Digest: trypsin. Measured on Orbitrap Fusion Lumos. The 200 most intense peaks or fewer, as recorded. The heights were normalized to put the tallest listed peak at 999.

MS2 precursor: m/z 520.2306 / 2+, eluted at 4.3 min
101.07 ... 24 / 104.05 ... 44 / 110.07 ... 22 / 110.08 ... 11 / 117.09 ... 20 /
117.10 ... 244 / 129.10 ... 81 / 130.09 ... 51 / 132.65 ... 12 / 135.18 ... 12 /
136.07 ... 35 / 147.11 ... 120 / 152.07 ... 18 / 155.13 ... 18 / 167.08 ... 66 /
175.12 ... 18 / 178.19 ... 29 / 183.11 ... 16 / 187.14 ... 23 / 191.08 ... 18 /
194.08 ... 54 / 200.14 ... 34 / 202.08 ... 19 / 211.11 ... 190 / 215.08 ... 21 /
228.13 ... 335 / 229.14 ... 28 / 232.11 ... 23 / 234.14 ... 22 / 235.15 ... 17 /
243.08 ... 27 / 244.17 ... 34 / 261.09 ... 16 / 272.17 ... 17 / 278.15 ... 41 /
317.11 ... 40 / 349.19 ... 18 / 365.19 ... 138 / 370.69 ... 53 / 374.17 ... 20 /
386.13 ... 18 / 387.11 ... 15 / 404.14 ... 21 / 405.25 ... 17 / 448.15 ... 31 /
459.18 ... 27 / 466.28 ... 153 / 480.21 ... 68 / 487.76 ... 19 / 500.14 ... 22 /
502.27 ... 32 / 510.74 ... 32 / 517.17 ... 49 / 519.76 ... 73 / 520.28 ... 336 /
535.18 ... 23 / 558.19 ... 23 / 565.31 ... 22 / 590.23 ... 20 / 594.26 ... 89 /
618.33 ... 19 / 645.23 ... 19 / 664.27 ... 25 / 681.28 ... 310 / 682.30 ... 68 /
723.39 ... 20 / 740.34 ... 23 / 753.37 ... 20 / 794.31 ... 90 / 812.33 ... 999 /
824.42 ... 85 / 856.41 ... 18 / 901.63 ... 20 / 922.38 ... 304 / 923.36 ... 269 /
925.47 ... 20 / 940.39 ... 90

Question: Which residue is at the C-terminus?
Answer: K (lysine).

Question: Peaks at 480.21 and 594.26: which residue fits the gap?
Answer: For a gap of 114.05, the match is asparagine (N), with residue mass 114.04.

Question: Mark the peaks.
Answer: 147.11 y1 +K, 278.15 y2 +M, 365.19 y3 +S, 480.21 y4 +D, 594.26 y5 +N, 681.28 y6 +S, 812.33 y7 +M, 940.39 y8 +Q, 228.13 b2 +VQ, 129.10 y1-H2O, 130.09 y1-NH3, 794.31 y7-H2O, 922.38 y8-H2O, 923.36 y8-NH3, 211.11 b2-NH3, 200.14 a2, 202.08 internal-SN, 317.11 internal-SND, 404.14 internal-SNDS, 448.15 internal-MSND, 101.07 imm(Q), 104.05 imm(M), 229.14 b2 M+1

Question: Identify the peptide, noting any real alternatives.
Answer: VQMSNDSMK - secure

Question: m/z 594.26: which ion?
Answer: The identity of the m/z 594.26 peak is y5: the last 5 residues (NDSMK), charge 1+.

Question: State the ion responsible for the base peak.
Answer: What appears at m/z 812.33 is y7, namely the last 7 residues (MSNDSMK), charge 1+.